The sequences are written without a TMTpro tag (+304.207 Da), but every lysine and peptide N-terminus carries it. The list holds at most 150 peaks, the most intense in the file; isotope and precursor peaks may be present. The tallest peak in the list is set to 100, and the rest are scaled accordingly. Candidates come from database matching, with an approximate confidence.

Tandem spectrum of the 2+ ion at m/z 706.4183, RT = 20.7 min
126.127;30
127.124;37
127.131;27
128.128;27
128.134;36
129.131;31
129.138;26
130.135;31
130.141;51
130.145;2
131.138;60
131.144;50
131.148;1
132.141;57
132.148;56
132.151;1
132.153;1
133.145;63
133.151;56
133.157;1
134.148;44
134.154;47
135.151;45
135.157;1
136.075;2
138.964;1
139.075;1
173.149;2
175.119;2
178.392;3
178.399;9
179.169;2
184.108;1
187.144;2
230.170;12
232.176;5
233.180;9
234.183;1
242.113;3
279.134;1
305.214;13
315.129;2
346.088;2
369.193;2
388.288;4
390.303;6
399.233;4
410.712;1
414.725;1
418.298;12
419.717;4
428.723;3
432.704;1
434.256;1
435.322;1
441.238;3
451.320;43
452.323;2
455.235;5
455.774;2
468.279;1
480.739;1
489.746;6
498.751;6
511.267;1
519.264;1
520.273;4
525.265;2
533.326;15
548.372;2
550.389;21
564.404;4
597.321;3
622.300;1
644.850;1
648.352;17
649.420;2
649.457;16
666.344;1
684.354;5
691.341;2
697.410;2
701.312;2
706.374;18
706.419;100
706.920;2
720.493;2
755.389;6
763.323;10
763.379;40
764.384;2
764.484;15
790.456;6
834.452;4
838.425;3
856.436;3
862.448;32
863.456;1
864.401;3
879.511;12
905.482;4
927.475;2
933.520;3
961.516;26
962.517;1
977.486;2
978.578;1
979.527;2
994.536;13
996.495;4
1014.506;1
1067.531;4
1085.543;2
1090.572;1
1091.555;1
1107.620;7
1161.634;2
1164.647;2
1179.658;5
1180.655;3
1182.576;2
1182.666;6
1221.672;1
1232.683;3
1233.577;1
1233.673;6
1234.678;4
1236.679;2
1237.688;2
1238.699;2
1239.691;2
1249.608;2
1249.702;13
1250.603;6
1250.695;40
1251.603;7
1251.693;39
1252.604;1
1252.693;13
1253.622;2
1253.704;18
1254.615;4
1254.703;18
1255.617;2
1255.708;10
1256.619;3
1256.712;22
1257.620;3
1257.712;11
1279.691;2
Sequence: LDDDVVK 0.99
Elemental formula: C50[13C]14H108N10[15N]4O20
Theoretical neutral mass: 1410.8215 Da
Precursor error: +0.4 ppm
Bond coverage: 6 of 6
Observed mass: 1410.822 Da
Peak identities: [(451.320, "y1"), (550.389, "y2"), (649.457, "y3"), (764.484, "y4"), (879.511, "y5"), (994.536, "y6"), (418.298, "b1"), (533.326, "b2"), (648.352, "b3"), (763.379, "b4"), (862.448, "b5"), (961.516, "b6"), (390.303, "a1"), (834.452, "a5"), (933.520, "a6"), (697.410, "parent-H2O^2"), (706.419, "parent^2"), (346.088, "internal-DDD"), (305.214, "whole tag"), (126.127, "tag reporter"), (127.124, "tag reporter"), (127.131, "tag reporter"), (128.128, "tag reporter"), (128.134, "tag reporter"), (129.131, "tag reporter"), (129.138, "tag reporter"), (130.135, "tag reporter"), (130.141, "tag reporter"), (130.145, "tag reporter"), (131.138, "tag reporter"), (131.144, "tag reporter"), (131.148, "tag reporter"), (132.141, "tag reporter"), (132.148, "tag reporter"), (132.151, "tag reporter"), (132.153, "tag reporter"), (133.145, "tag reporter"), (133.151, "tag reporter"), (133.157, "tag reporter"), (134.148, "tag reporter"), (134.154, "tag reporter"), (135.151, "tag reporter"), (135.157, "tag reporter"), (452.323, "y1 isotope"), (706.920, "parent^2 isotope"), (764.384, "b4 isotope"), (863.456, "b5 isotope"), (962.517, "b6 isotope")]

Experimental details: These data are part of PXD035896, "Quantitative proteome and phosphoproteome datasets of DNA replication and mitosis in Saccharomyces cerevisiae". Origin (species): Saccharomyces cerevisiae. The study profiles proteome and phosphoproteome changes during S-phase progression and mitotic arrest in budding yeast. Triplicate cultures were synchronized in G1 with alpha factor and released into fresh medium (harvested at 30 and 40 min, early and late S-phase) or into nocodazole (harvested at 90 min, mitotic arrest). Samples were multiplexed with TMT isobaric tags. The sample was digested using trypsin. Dissociation method: HCD.